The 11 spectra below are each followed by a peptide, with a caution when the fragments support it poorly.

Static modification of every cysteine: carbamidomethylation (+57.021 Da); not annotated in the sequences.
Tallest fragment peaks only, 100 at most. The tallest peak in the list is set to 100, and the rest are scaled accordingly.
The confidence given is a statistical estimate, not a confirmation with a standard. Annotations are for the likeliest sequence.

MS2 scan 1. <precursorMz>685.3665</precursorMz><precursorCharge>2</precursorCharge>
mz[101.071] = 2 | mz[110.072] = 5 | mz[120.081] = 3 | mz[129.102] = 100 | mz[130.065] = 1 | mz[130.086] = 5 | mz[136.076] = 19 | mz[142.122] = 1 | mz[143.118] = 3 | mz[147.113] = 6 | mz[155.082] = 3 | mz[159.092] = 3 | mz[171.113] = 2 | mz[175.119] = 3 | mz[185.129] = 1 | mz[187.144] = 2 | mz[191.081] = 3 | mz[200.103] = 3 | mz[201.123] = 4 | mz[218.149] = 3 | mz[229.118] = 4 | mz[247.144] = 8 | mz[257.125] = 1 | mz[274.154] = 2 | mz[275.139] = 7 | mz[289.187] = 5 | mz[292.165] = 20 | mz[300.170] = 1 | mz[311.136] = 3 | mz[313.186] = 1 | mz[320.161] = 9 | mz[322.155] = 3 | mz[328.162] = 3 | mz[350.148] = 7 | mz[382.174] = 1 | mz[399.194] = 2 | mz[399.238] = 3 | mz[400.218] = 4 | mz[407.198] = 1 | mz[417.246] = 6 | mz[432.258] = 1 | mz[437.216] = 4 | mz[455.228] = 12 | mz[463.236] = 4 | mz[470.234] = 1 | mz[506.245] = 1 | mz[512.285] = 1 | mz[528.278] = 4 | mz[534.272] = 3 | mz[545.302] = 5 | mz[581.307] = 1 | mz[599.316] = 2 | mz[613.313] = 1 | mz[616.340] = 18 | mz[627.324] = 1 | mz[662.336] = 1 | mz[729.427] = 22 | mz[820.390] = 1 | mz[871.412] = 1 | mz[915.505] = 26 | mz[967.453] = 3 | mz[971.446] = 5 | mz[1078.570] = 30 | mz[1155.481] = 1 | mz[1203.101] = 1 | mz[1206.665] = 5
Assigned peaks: {"129.102": "y1-H2O", "1078.570": "y9", "915.505": "y8", "729.427": "y7", "292.165": "b2", "136.076": "imm Y", "616.340": "y6", "455.228": "b3", "275.139": "b2-NH3", "350.148": "internal-YW", "147.113": "y1", "417.246": "y4", "545.302": "y5", "1206.665": "y10", "130.086": "y1-NH3", "289.187": "y3", "463.236": "internal-YWL", "201.123": "y2-NH3", "437.216": "b3-H2O", "400.218": "y4-NH3", "528.278": "y5-NH3", "322.155": "internal-YW-CO", "200.103": "internal-AQ", "218.149": "y2", "534.272": "internal-YWLA", "159.092": "imm W", "399.238": "y4-H2O", "328.162": "internal-AQQ", "599.316": "y6-NH3", "101.071": "imm Q", "274.154": "b2-H2O", "313.186": "internal-LAQ", "257.125": "internal-QQ", "300.170": "internal-WL", "185.129": "internal-LA"}
Ranking: {"YKYWLAQQAAK": "99%"}

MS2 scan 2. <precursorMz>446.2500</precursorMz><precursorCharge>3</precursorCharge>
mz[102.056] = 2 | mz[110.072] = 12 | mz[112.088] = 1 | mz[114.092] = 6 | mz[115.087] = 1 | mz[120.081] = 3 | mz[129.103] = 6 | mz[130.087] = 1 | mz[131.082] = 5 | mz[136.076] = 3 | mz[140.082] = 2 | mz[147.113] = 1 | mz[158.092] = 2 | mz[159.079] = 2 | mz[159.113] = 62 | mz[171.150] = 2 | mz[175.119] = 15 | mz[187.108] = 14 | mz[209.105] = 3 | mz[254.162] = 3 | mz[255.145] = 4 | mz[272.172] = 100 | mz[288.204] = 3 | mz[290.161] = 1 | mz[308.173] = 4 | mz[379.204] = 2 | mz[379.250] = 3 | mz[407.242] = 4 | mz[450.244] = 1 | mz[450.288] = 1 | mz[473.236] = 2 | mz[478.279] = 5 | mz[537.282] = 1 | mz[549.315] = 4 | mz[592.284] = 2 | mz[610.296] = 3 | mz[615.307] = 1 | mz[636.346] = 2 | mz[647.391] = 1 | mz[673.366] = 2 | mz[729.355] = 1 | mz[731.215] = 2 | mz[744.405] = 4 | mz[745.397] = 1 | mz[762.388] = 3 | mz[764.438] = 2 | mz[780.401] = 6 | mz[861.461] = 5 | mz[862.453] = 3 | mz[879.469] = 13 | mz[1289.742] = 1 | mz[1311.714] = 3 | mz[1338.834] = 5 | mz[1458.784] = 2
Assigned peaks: {"272.172": "y2", "159.113": "a2", "175.119": "y1", "187.108": "b2", "110.072": "imm H", "131.082": "internal-AS-CO", "308.173": "internal-GLH", "407.242": "internal-VGLH", "255.145": "y2-NH3", "744.405": "y7", "254.162": "y2-H2O", "209.105": "internal-HA", "673.366": "y6", "159.079": "internal-AS", "158.092": "y1-NH3", "112.088": "imm R-NH3"}
Ranking: {"SVVGLHAASKDPR": "90%"}

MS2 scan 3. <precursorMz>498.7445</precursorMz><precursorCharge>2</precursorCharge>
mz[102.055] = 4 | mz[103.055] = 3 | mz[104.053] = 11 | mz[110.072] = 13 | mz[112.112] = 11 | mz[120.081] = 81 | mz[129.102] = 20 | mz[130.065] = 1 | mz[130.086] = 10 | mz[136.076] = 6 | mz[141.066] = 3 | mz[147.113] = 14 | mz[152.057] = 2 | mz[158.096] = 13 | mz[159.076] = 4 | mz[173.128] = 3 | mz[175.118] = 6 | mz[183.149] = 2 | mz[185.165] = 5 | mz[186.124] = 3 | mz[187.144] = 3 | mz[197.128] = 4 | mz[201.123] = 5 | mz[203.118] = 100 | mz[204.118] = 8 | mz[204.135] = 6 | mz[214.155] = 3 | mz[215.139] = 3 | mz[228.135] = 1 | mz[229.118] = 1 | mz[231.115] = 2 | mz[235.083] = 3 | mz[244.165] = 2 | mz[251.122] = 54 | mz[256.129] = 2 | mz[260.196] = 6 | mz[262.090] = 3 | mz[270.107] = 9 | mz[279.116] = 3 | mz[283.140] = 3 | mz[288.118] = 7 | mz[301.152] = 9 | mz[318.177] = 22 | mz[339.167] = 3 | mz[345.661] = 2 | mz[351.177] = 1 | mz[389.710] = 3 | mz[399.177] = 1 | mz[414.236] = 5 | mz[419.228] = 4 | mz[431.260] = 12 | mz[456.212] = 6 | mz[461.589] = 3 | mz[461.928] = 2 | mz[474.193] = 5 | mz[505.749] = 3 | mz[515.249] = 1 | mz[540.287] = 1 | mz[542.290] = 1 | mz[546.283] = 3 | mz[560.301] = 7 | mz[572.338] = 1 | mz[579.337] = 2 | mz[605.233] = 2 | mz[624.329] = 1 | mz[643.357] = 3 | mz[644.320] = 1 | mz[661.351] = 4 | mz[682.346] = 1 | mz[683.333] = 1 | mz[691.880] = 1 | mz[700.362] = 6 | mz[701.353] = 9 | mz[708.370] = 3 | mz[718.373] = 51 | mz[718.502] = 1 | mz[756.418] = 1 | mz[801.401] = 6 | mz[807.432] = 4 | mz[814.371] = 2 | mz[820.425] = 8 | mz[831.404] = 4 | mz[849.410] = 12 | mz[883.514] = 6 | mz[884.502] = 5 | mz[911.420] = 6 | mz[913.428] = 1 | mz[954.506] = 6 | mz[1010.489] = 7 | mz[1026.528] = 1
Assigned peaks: {"120.081": "imm F", "251.122": "a2", "718.373": "y7", "318.177": "y3", "129.102": "y1-H2O", "147.113": "y1", "849.410": "y8", "431.260": "y4", "104.053": "imm M", "130.086": "y1-NH3", "270.107": "internal-GTE-H2O", "701.353": "y7-NH3", "301.152": "y3-NH3", "288.118": "internal-GTE", "560.301": "y5", "204.135": "y2", "700.362": "y7-H2O", "414.236": "y4-NH3", "159.076": "internal-GT", "102.055": "imm E", "661.351": "y6", "831.404": "y8-H2O", "279.116": "b2", "141.066": "internal-GT-H2O", "186.124": "y2-H2O", "644.320": "y6-NH3", "542.290": "y5-H2O", "228.135": "internal-LN", "351.177": "y7-NH3(2+)"}
Ranking: {"FMGTELNGK": "99%"}

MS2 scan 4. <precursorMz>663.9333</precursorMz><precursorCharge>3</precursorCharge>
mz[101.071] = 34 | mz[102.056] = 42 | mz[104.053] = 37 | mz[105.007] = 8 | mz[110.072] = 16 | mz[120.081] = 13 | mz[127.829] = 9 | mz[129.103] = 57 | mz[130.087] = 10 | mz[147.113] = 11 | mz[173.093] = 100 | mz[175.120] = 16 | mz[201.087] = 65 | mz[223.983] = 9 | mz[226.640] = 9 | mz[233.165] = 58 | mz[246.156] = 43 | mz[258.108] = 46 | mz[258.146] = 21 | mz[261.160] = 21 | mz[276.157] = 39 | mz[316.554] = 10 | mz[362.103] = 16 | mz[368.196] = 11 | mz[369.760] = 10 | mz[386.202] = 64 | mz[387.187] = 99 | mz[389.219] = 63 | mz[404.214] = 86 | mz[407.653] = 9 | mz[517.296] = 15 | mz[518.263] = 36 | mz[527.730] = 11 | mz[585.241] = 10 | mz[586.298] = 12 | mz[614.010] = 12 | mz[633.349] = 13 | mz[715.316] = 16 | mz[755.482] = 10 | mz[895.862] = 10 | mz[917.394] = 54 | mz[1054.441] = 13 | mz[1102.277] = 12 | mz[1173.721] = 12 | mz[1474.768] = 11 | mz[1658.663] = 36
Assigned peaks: {"173.093": "a2", "201.087": "b2", "917.394": "y10", "246.156": "y2", "102.056": "imm E", "104.053": "imm M", "1658.663": "y16", "362.103": "internal-MDD", "175.120": "y1", "110.072": "imm H", "1054.441": "y11", "586.298": "y6", "527.730": "y11(2+)", "585.241": "y12(2+)"}
Ranking: {"AEMDDMKDHGGGCGGPEAR": "90%"}

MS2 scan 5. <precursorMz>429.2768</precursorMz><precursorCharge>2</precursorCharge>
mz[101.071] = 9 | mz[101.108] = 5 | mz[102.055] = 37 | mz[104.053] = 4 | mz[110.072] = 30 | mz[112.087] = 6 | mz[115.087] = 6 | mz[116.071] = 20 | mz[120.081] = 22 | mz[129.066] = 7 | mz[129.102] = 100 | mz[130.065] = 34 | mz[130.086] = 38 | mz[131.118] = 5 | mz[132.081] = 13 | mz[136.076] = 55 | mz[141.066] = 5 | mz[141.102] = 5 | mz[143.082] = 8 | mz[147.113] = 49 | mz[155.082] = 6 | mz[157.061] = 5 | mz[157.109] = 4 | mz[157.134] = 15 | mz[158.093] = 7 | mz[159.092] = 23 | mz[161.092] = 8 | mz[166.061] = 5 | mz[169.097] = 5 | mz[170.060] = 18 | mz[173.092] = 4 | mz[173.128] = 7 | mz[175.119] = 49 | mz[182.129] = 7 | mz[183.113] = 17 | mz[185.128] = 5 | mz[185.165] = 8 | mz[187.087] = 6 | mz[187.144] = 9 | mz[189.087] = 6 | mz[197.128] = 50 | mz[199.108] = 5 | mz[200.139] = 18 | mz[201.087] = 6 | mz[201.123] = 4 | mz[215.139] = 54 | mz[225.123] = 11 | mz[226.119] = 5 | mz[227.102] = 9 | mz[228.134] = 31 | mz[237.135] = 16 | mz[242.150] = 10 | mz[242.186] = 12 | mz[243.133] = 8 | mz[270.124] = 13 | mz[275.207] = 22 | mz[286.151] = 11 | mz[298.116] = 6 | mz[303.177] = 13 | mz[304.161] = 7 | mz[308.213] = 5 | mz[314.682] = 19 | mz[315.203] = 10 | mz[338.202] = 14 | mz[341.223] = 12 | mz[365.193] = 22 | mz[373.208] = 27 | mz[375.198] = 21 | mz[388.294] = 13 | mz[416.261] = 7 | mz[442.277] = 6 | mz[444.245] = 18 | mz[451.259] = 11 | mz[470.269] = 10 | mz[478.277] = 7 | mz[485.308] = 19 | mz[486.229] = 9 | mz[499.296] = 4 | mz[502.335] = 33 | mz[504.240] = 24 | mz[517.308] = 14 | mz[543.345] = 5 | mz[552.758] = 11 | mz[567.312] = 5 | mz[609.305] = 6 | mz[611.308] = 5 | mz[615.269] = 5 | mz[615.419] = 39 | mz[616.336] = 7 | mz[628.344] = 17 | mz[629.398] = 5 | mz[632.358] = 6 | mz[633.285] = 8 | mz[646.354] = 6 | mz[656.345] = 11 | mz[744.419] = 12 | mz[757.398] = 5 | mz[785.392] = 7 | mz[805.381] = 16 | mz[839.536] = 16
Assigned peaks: {"129.102": "y1-H2O", "215.139": "a2", "147.113": "y1", "615.419": "y5", "130.086": "y1-NH3", "102.055": "a1", "502.335": "y4", "275.207": "y2", "485.308": "y4-NH3", "388.294": "y3", "225.123": "b2-H2O", "243.133": "b2", "308.213": "y5(2+)", "101.108": "imm K"}
Ranking: {"ELLNLKK": "85%", "EIINLKK": "10%"}

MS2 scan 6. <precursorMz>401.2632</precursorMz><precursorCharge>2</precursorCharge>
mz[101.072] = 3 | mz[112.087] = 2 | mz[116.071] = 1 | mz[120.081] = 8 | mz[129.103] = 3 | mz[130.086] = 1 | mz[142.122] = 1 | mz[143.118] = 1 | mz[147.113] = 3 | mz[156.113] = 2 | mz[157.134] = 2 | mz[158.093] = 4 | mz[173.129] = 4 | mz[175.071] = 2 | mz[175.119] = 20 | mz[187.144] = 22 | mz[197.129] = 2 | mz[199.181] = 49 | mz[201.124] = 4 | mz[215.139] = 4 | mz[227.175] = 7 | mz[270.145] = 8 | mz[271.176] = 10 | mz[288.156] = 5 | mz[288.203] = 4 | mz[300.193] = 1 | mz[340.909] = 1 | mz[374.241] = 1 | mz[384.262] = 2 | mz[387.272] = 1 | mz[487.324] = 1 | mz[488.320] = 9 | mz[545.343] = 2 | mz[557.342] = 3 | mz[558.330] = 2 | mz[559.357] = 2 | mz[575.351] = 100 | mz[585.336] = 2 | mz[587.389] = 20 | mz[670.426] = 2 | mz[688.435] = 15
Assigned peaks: {"575.351": "y5", "199.181": "a2", "175.119": "y1", "688.435": "y6", "271.176": "y2-NH3", "488.320": "y4", "270.145": "internal-ISS-H2O", "227.175": "b2", "288.156": "internal-ISS", "288.203": "y2", "173.129": "internal-IS-CO", "201.124": "internal-IS", "158.093": "y1-NH3", "557.342": "y5-H2O", "558.330": "y5-NH3", "384.262": "y3-NH3", "670.426": "y6-H2O", "175.071": "internal-SS", "112.087": "imm R-NH3"}
Ranking: {"LISSLLR": "75%", "LLSTVIR": "5%", "IISTVLR": "5%"}

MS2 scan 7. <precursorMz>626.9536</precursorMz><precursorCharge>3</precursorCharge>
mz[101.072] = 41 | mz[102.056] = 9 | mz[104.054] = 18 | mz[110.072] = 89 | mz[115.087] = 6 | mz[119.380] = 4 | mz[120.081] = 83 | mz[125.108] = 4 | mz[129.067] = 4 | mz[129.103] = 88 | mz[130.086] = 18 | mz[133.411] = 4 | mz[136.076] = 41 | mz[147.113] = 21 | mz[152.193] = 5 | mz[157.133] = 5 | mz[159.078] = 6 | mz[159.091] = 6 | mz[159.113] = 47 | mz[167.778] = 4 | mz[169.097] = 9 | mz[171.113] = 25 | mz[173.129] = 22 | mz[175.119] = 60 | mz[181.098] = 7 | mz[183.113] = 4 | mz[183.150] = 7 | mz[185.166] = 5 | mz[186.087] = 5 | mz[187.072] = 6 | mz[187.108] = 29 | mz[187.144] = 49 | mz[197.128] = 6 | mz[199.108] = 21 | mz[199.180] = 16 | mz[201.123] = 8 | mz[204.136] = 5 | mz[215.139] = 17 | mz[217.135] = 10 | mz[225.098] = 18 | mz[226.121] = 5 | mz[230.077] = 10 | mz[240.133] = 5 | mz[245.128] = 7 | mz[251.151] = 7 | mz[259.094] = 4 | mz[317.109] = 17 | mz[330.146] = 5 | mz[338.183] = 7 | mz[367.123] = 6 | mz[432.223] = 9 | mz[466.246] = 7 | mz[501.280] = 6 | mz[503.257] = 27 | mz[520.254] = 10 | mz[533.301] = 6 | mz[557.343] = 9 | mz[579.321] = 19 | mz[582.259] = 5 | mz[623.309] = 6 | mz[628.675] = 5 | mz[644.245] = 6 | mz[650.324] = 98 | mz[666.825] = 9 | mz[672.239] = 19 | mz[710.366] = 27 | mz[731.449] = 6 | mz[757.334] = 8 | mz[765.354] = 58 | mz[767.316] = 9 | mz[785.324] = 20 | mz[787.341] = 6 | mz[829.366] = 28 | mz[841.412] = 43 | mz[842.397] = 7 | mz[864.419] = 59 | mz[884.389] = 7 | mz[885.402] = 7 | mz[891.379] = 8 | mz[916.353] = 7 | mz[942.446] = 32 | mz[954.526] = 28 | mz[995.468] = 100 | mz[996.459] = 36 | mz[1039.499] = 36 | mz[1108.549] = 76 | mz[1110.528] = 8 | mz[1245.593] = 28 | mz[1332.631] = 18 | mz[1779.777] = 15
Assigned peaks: {"995.468": "y8", "650.324": "y5", "110.072": "imm H", "120.081": "imm F", "1108.549": "y9", "175.119": "y1", "864.419": "y7", "765.354": "y6", "159.113": "a2", "101.072": "imm Q", "187.108": "b2", "1245.593": "y10", "503.257": "y4", "1332.631": "y11", "225.098": "internal-SH", "104.054": "imm M", "317.109": "internal-SDN", "1779.777": "y15", "230.077": "internal-DN", "102.056": "imm E", "169.097": "b2-H2O", "432.223": "y3", "666.825": "y11(2+)", "251.151": "internal-HL", "338.183": "internal-SHL", "884.389": "b8", "623.309": "y10(2+)"}
Ranking: {"VSDNMSHLMVDFAQER": "99%"}

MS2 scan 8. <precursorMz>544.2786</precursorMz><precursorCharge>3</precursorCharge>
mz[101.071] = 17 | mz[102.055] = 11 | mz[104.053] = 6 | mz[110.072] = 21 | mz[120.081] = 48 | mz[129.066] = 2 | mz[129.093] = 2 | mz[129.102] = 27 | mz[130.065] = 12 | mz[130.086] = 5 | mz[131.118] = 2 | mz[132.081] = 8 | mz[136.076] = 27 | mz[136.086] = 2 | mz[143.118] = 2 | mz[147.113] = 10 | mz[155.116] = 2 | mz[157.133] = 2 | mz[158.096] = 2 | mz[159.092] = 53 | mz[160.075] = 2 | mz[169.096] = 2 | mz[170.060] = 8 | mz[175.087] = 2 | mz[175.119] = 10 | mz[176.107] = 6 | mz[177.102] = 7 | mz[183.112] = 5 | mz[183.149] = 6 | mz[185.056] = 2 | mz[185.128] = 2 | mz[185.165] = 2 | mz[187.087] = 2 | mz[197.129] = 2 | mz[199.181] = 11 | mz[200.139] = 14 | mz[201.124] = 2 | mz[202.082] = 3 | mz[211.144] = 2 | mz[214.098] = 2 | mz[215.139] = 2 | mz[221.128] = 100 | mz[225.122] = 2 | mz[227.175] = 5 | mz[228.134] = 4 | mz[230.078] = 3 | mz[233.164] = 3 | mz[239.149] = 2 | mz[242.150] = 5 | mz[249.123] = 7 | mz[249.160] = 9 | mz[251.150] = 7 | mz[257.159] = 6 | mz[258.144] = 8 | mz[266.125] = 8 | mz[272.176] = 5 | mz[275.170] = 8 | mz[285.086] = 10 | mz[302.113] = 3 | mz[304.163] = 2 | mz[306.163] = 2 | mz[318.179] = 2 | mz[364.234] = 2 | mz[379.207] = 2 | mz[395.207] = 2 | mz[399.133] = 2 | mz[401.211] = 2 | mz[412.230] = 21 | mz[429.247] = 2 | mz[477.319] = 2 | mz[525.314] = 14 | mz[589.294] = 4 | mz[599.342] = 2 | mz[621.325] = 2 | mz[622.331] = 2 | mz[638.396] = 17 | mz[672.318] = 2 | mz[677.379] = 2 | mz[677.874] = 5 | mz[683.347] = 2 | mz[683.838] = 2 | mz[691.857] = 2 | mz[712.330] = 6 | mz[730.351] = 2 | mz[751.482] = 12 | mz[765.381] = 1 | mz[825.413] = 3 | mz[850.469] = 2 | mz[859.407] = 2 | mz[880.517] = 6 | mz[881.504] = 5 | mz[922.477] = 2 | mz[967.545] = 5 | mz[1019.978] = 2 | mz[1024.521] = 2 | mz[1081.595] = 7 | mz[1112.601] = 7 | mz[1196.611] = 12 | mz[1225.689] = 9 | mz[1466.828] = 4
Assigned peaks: {"221.128": "a2", "159.092": "imm W", "120.081": "imm F", "129.102": "y1-H2O", "110.072": "imm H", "412.230": "y3", "638.396": "y5", "101.071": "imm Q", "525.314": "y4", "1196.611": "y10", "751.482": "y6", "199.181": "internal-LL-CO", "102.055": "imm E", "147.113": "y1", "266.125": "internal-HQ", "275.170": "y2", "258.144": "y2-NH3", "249.123": "b2", "251.150": "internal-LH", "1081.595": "y9", "257.159": "y2-H2O", "880.517": "y7", "130.086": "y1-NH3", "227.175": "internal-LL", "967.545": "y8", "302.113": "internal-WD", "230.078": "internal-DN", "202.082": "internal-NS", "364.234": "internal-LLH", "691.857": "y11(2+)", "379.207": "internal-LHQ", "395.207": "y3-NH3", "683.347": "y11-NH3(2+)", "477.319": "internal-LLLH", "765.381": "y12(2+)"}
Ranking: {"TFWDNSELLLHQK": "99%"}

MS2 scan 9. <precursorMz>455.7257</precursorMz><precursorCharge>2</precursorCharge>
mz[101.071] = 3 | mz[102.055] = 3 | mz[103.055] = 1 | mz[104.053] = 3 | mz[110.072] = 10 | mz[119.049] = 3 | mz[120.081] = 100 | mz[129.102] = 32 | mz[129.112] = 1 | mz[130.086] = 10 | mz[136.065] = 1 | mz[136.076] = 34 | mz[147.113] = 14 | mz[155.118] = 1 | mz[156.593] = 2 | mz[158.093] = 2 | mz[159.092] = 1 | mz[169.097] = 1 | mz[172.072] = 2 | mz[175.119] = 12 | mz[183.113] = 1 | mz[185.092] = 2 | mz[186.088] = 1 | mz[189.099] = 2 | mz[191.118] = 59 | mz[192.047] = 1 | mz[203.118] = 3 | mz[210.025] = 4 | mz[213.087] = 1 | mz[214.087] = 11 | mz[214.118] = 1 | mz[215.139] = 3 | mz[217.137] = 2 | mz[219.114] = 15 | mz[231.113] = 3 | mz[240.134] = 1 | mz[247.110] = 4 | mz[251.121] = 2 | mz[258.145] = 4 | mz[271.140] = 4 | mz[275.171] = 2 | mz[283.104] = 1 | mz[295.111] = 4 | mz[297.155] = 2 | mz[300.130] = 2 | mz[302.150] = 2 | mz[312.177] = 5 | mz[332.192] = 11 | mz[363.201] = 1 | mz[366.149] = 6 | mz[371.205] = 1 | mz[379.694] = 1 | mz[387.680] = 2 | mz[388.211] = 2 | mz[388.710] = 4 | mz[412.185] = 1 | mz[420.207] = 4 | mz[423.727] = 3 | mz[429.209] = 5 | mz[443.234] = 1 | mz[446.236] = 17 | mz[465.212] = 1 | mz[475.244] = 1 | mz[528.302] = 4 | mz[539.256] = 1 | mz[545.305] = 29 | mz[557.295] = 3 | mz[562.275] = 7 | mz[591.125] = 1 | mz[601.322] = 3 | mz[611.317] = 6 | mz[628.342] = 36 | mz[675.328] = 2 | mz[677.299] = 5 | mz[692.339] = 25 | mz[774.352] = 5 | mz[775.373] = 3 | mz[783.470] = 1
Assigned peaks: {"120.081": "imm F", "191.118": "a2", "628.342": "y6-CH4SO", "129.102": "y1-H2O", "545.305": "y5", "692.339": "y6", "446.236": "y4", "219.114": "b2", "147.113": "y1", "332.192": "y3", "130.086": "y1-NH3", "366.149": "b3", "429.209": "y4-NH3", "295.111": "internal-FM[Oxidation]", "247.110": "internal-M[Oxidation]V", "420.207": "y7(2+)", "258.145": "y2-NH3", "271.140": "internal-VNG", "423.727": "parent-CH4SO(2+)", "104.053": "imm M", "101.071": "imm Q", "388.211": "y7-CH4SO(2+)", "302.150": "b3-CH4SO", "300.130": "internal-NGQ", "158.093": "internal-GQ-CO", "275.171": "y2", "172.072": "internal-NG", "214.118": "internal-VN", "186.088": "internal-GQ", "465.212": "b4"}
Ranking: {"AFM[Oxidation]VNGQK": "99%"}

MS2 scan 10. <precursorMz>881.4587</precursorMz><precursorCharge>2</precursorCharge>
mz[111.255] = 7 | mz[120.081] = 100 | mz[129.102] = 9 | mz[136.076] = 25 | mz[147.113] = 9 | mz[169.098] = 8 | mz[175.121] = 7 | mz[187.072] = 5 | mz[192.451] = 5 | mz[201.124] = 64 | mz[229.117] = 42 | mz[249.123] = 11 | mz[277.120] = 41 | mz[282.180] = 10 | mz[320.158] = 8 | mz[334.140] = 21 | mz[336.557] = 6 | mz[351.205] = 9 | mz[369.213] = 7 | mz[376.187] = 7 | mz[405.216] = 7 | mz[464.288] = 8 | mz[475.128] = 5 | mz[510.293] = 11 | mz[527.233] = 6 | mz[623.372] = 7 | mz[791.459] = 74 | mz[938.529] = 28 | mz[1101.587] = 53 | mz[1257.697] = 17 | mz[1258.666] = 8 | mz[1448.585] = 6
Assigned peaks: {"120.081": "imm F", "791.459": "y7", "201.124": "a2", "1101.587": "y9", "229.117": "b2", "277.120": "internal-FE", "938.529": "y8", "136.076": "imm Y", "334.140": "internal-FEG", "1257.697": "y11", "249.123": "internal-FE-CO", "510.293": "y4", "282.180": "internal-PAI", "147.113": "y1", "129.102": "y1-H2O", "320.158": "internal-GVY", "169.098": "internal-PA", "623.372": "y5", "376.187": "b3", "369.213": "internal-PAIS", "187.072": "internal-EG"}
Ranking: {"DIFEGVYFPAISLYK": "99%"}

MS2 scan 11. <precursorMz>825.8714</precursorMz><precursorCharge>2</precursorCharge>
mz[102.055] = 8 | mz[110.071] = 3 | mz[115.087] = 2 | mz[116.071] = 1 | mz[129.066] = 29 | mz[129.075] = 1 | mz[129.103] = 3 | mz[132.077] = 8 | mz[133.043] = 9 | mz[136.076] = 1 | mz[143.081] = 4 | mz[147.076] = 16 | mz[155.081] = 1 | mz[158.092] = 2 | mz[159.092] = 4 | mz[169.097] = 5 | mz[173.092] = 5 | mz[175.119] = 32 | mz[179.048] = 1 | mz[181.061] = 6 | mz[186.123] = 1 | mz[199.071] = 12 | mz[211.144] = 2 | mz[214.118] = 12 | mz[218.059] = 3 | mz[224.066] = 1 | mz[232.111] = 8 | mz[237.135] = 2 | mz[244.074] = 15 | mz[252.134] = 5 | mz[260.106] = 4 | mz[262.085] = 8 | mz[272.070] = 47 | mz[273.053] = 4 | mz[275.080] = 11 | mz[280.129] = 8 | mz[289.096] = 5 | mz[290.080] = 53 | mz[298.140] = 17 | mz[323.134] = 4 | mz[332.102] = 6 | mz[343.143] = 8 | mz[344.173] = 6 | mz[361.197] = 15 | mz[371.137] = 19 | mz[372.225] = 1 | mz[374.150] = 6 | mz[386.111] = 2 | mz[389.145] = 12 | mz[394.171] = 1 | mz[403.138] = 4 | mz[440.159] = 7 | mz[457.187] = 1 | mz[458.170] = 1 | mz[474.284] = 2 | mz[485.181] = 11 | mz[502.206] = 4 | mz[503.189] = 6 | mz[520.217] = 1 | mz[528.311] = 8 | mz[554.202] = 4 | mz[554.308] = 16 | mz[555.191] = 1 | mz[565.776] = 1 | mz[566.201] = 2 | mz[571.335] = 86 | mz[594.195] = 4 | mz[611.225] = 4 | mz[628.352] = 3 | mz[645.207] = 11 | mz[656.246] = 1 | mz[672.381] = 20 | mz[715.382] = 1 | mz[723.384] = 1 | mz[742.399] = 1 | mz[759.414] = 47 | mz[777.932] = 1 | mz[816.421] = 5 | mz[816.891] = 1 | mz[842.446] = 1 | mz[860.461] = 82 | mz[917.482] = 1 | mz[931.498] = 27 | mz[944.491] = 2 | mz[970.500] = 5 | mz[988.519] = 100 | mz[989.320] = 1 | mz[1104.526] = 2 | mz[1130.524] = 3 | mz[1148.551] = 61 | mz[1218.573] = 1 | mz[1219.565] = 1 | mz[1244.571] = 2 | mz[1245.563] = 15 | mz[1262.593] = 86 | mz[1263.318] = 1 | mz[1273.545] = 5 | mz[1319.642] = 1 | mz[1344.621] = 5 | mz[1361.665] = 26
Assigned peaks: {"988.519": "y9", "1262.593": "y11", "571.335": "y4", "860.461": "y7", "1148.551": "y10", "290.080": "b2", "759.414": "y6", "272.070": "b2-H2O", "175.119": "y1", "129.066": "internal-GA", "931.498": "y8", "1361.665": "y12", "672.381": "y5", "371.137": "b3-H2O", "554.308": "y4-NH3", "1245.563": "y11-NH3", "361.197": "y2", "389.145": "b3", "214.118": "internal-VN", "275.080": "internal-NC", "645.207": "b5-H2O", "485.181": "b4-H2O", "133.043": "imm C(cam)", "262.085": "a2", "232.111": "internal-CV-CO", "102.055": "a1", "503.189": "b4", "344.173": "y2-NH3", "374.150": "internal-CVN", "332.102": "internal-NCG", "970.500": "y9-H2O", "289.096": "internal-CGA", "173.092": "internal-AT", "260.106": "internal-CV", "403.138": "internal-NCGA", "159.092": "imm W", "218.059": "internal-CG", "1244.571": "y11-H2O", "211.144": "internal-PL", "474.284": "y3", "158.092": "y1-NH3", "155.081": "internal-AT-H2O", "565.776": "y10-H2O(2+)", "842.446": "y7-H2O", "186.123": "internal-VN-CO"}
Ranking: {"ECVNCGATSTPLWR": "99%"}

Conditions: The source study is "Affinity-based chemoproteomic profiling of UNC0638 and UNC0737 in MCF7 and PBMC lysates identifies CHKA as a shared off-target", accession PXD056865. Source species: Homo sapiens. The protease used was trypsin. Measurements were performed with Q Exactive as the instrument. Fragment peaks have been charge-reduced to 1+ wherever their charge could be determined.